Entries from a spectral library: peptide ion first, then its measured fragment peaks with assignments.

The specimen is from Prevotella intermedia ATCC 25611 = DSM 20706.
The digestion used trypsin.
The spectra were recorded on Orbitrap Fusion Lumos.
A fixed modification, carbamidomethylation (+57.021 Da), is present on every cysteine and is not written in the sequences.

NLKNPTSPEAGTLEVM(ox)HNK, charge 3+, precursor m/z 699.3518
(110.07 11%) imm(H)
(129.10 100%) y(1)-H2O
(136.07 14%)
(147.11 14%) y(1)
(187.14 14%)
(199.11 12%) internal PT
(200.14 73%) a(2)
(209.09 13%) internal PE-H2O
(209.67 11%)
(212.10 21%) internal NP
(227.10 33%) internal PE
(228.13 37%) b(2)
(249.16 14%)
(252.17 18%)
(261.15 15%) y(2)
(268.13 19%)
(298.14 26%) internal PEA
(299.91 11%)
(304.17 13%)
(319.23 11%)
(332.27 11%)
(338.22 13%) b(3)-H2O
(343.64 11%)
(364.16 14%)
(375.24 12%)
(398.21 29%) y(3)
(398.40 12%)
(400.18 13%) internal NPTS
(407.23 22%)
(420.19 11%)
(453.24 16%) b(4)-NH3
(470.27 49%) b(4)
(481.25 13%) y(4)-CH4SO
(520.70 13%)
(522.76 13%) y(9)²⁺
(522.86 14%)
(528.28 17%)
(545.25 25%) y(4)
(605.81 13%) b(12)²⁺
(644.32 22%) y(5)
(671.33 43%) y(12)²⁺
(690.34 12%)
(693.35 16%) parent-H2O³⁺
(715.35 19%)
(716.34 15%)
(737.40 18%) b(7)-H2O
(738.39 20%)
(741.34 15%)
(755.40 33%) b(7)
(773.36 44%) y(6)
(813.89 57%) y(15)²⁺
(822.44 19%) y(7)-CH4SO
(886.44 34%) y(7)
(980.51 18%) y(9)-CH4SO
(981.51 20%) b(9)
(987.49 25%) y(8)
(1044.51 66%) y(9)
(1058.55 16%)
(1115.55 34%) y(10)
(1121.50 14%)
(1277.65 18%) y(12)-CH4SO
(1341.65 48%) y(12)
(1727.38 13%)
(1832.63 14%)
Estimated probability: 0.99

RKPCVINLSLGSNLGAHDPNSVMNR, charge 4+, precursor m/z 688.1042
(110.07 7%) imm(H)
(129.10 10%)
(136.08 12%)
(147.11 8%)
(175.12 6%) y(1)
(200.14 10%) internal IN-CO
(228.13 17%) internal IN
(250.12 11%)
(274.12 7%)
(275.68 8%)
(307.18 33%)
(310.18 9%)
(318.22 7%)
(321.18 10%) b(5)²⁺
(355.69 9%)
(363.73 44%)
(377.72 11%) b(6)²⁺
(406.17 10%)
(426.23 9%) b(7)-NH3²⁺
(434.74 11%) b(7)²⁺
(468.78 11%)
(477.29 12%)
(491.29 15%) b(8)²⁺
(526.29 9%) b(9)-NH3²⁺
(528.31 21%)
(534.80 13%) b(9)²⁺
(535.21 8%)
(535.25 8%) y(9)²⁺
(540.81 10%)
(572.34 10%)
(599.27 11%) y(11)²⁺
(606.30 7%) y(5)
(613.36 7%) a(5)
(629.36 26%)
(641.35 11%) b(5)
(655.82 9%) y(12)²⁺
(656.32 10%) y(12)²⁺ M+1
(684.35 7%)
(712.84 8%) y(13)²⁺
(713.34 8%) y(13)²⁺ M+1
(742.44 19%)
(752.33 11%)
(754.44 18%) b(6)
(756.35 14%) y(14)²⁺
(776.35 11%) y(15)-NH3²⁺
(784.87 90%) y(15)²⁺
(817.40 100%) y(7)
(841.41 53%) y(16)²⁺
(841.51 18%)
(868.48 20%) b(7)
(875.92 7%) y(17)-H2O²⁺
(876.41 14%) y(17)-NH3²⁺
(884.92 77%) y(17)²⁺
(932.43 25%) y(8)
(941.46 17%) y(18)²⁺
(970.55 20%)
(998.49 30%) y(19)²⁺
(1045.55 8%)
(1068.60 10%) b(9)
(1069.48 19%) y(9)
(1098.62 9%)
(1197.54 30%) y(11)
(1310.62 9%) y(12)
(1568.72 7%) y(15)
Estimated probability: 0.99

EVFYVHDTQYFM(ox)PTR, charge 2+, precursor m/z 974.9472
(110.07 19%) imm(H)
(120.08 30%) imm(F)
(136.08 21%) imm(Y)
(175.12 9%) y(1)
(183.11 5%)
(201.12 24%) a(2)
(211.11 6%) b(2)-H2O
(229.12 54%) b(2)
(237.13 6%) internal VH
(253.09 17%) internal HD
(283.14 15%) internal FY-CO
(311.14 18%) internal FY
(330.18 6%)
(352.16 7%) internal VHD
(356.19 9%) y(3)-NH3
(358.18 20%) b(3)-H2O
(371.20 12%)
(373.22 24%) y(3)
(376.19 59%) b(3)
(410.21 7%) internal VFY
(456.26 11%) y(4)-CH4SO
(493.24 6%)
(511.26 14%) a(4)
(520.26 4%) y(4)
(521.24 7%) b(4)-H2O
(539.25 22%) b(4)
(603.32 8%) y(5)-CH4SO
(610.32 5%) a(5)
(615.29 4%)
(624.29 24%) y(10)-CH4SO²⁺
(638.32 5%) b(5)
(647.29 4%) y(10)-H2O²⁺
(656.29 21%) y(10)²⁺
(667.32 6%) y(5)
(673.83 5%)
(755.36 5%) y(12)-CH4SO²⁺
(755.86 6%) y(12)-CH4SO²⁺ M+1
(766.39 13%) y(6)-CH4SO
(775.38 7%) b(6)
(787.36 4%) y(12)²⁺
(828.89 6%)
(829.39 9%)
(830.39 8%) y(6)
(861.39 6%)
(890.40 6%) b(7)
(894.45 10%) y(7)-CH4SO
(933.94 9%)
(942.95 16%) parent-CH4SO²⁺
(958.44 8%) y(7)
(965.94 5%) parent-H2O²⁺
(966.44 8%) parent-NH3²⁺
(995.49 47%) y(8)-CH4SO
(1059.49 17%) y(8)
(1093.50 4%)
(1110.52 69%) y(9)-CH4SO
(1119.51 5%) b(9)
(1174.52 25%) y(9)
(1230.56 6%)
(1247.58 100%) y(10)-CH4SO
(1311.58 33%) y(10)
(1346.65 37%) y(11)-CH4SO
(1410.65 10%) y(11)
(1509.71 14%) y(12)-CH4SO
(1656.78 6%) y(13)-CH4SO
Estimated probability: 0.99

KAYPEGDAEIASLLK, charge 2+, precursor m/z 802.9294
(101.11 6%) a(1)
(129.10 33%) y(1)-H2O
(130.09 6%) y(1)-NH3
(136.08 5%) imm(Y)
(147.11 14%) y(1)
(155.12 3%)
(182.13 8%) b(2)-H2O
(183.11 6%) b(2)-NH3
(199.11 5%) internal PE-CO
(200.14 9%) b(2)
(227.10 6%) internal PE
(247.14 29%)
(254.15 4%)
(260.20 16%) y(2)
(261.12 4%) internal YP
(328.17 5%)
(329.18 3%)
(335.21 9%) a(3)
(345.19 28%) b(3)-H2O
(346.18 6%) b(3)-NH3
(362.20 4%)
(363.20 50%) b(3)
(373.28 5%) y(3)
(399.15 11%) internal PEGD
(460.31 10%) y(4)
(470.19 4%) internal PEGDA
(531.35 16%) y(5)
(537.76 6%) b(10)²⁺
(541.22 7%)
(573.28 5%) b(11)²⁺
(589.30 4%) b(5)
(599.23 15%) internal PEGDAE
(607.79 3%) b(12)-H2O²⁺
(612.83 3%) y(12)-H2O²⁺
(621.83 34%) y(12)²⁺
(644.43 8%) y(6)
(703.36 25%) y(13)²⁺
(712.31 13%)
(738.39 3%)
(761.35 5%) b(7)
(773.48 4%) y(7)
(783.35 8%)
(794.42 4%) parent-NH3²⁺
(844.51 14%) y(8)
(852.37 6%)
(870.38 7%)
(955.47 3%)
(959.54 3%) y(9)
(961.42 22%) b(9)
(965.46 10%)
(983.47 5%)
(1016.56 26%) y(10)
(1074.51 9%) b(10)
(1096.56 6%)
(1145.59 15%)
(1214.57 12%) b(12)-H2O
(1224.64 7%) y(12)-H2O
(1232.58 15%) b(12)
(1242.66 100%) y(12)
(1327.65 4%) b(13)-H2O
(1345.66 9%) b(13)
(1405.72 12%) y(13)
(1458.75 5%) b(14)
(1476.75 11%) y(14)
Estimated probability: 0.99

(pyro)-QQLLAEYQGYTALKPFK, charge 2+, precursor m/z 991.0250
(119.80 4%)
(120.19 4%)
(129.10 7%) y(1)-H2O
(135.21 4%)
(136.08 11%) imm(Y)
(147.11 10%) y(1)
(154.97 5%)
(161.66 4%)
(169.13 11%)
(185.13 7%) internal LA
(197.13 20%)
(207.11 6%)
(231.71 6%)
(240.10 16%) b(2)
(243.13 10%)
(262.54 5%)
(294.18 8%) y(2)
(310.21 7%)
(314.17 6%) internal LAE
(316.15 32%)
(325.19 22%) a(3)
(331.20 47%)
(353.18 100%) b(3)
(353.20 7%)
(354.61 5%)
(387.19 7%)
(391.23 42%) y(3)
(393.18 6%) internal GYTA
(421.79 6%)
(436.90 6%)
(438.27 18%) a(4)
(439.26 15%)
(444.28 11%)
(451.90 6%)
(466.27 68%) b(4)
(477.24 7%) internal LAEY
(478.19 6%) internal EYQG
(486.20 6%)
(501.32 6%) y(4)-H2O
(519.33 21%) y(4)
(537.30 39%) b(5)
(581.34 6%)
(599.29 7%)
(640.75 6%)
(666.34 11%) b(6)
(712.38 23%)
(804.50 10%) y(7)
(825.46 10%)
(926.49 7%)
(954.50 23%)
(1024.58 26%) y(9)
(1042.57 23%)
(1050.29 6%)
(1150.63 16%)
(1152.64 23%) y(10)
(1263.71 14%)
(1284.70 9%)
(1315.70 28%) y(11)
(1397.76 8%)
(1398.78 9%)
(1444.76 18%)
(1515.78 27%) y(13)
(1593.90 17%)
(1594.90 20%)
Estimated probability: 0.99

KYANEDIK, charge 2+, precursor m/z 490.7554
(84.08 60%) imm(K-NH3)
(86.10 12%) imm(L/I)
(101.11 8%) a(1)
(110.07 3%)
(112.09 2%)
(117.10 4%)
(129.10 100%) y(1)-H2O
(130.09 17%) y(1)-NH3
(136.08 6%) imm(Y)
(147.11 41%) y(1)
(175.12 7%)
(186.09 3%) internal AN
(211.11 4%)
(221.13 14%)
(228.13 9%)
(230.15 5%)
(242.19 4%) y(2)-H2O
(244.09 5%) internal NE
(247.14 10%)
(249.12 2%)
(260.20 59%) y(2)
(274.15 3%) b(2)-H2O
(274.19 8%)
(275.14 5%) b(2)-NH3
(276.16 11%)
(292.17 4%) b(2)
(345.19 2%) b(3)-H2O
(349.15 3%) internal YAN
(359.12 7%) internal NED
(363.20 2%) b(3)
(367.20 3%)
(375.22 5%) y(3)
(377.20 4%)
(377.69 3%)
(413.13 3%)
(430.16 12%) internal ANED
(433.22 3%)
(460.22 3%) b(4)-NH3
(478.19 4%) internal YANE
(481.20 2%)
(481.24 4%)
(481.74 4%)
(482.24 16%) parent-NH3²⁺
(503.29 3%)
(504.27 3%) y(4)
(515.25 2%)
(543.24 3%)
(555.26 2%)
(576.19 2%)
(589.26 2%) b(5)-NH3
(593.22 11%)
(606.29 3%) b(5)
(618.31 7%) y(5)
(632.33 4%)
(642.29 11%)
(689.35 41%) y(6)
(703.31 3%) b(6)-H2O
(704.29 14%) b(6)-NH3
(721.31 42%) b(6)
(733.38 14%)
(754.38 2%)
(755.38 18%)
(834.40 4%) b(7)
(852.41 48%) y(7)
Estimated probability: 0.99